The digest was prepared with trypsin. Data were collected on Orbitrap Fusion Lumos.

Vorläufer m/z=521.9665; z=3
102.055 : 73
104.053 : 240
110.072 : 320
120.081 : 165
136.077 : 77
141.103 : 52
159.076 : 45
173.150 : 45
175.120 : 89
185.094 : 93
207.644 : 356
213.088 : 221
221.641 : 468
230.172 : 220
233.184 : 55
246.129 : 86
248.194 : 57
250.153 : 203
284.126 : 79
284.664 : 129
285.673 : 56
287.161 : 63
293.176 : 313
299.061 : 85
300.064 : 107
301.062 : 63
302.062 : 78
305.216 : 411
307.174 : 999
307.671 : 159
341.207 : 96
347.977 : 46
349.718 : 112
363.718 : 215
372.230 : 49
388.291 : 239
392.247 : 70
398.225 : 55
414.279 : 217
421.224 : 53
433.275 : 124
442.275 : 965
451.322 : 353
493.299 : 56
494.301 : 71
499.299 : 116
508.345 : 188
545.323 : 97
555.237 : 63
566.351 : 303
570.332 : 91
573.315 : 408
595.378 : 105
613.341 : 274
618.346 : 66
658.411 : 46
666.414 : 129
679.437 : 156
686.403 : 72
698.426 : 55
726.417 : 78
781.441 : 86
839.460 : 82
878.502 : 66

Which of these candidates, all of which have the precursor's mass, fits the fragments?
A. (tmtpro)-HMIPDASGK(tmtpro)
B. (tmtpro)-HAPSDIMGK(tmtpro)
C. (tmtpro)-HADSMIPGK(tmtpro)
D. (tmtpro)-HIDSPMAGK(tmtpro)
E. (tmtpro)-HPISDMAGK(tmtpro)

The peptide is (tmtpro)-HMIPDASGK(tmtpro) (A).

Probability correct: 0.99
Ion assignments: immonium M at 104.053 | immonium H at 110.072 | b1(2+) at 221.641 | int PDA at 284.126 | b2(2+) at 287.161 | cleaved tag at 305.216 | a1 at 414.279 | b1 at 442.275 | y1 at 451.322 | y2 at 508.345 | a2 at 545.323 | b2 at 573.315 | y3 at 595.378 | a3 at 658.411 | y4 at 666.414 | b3 at 686.403 | y5 at 781.441 | y6 at 878.502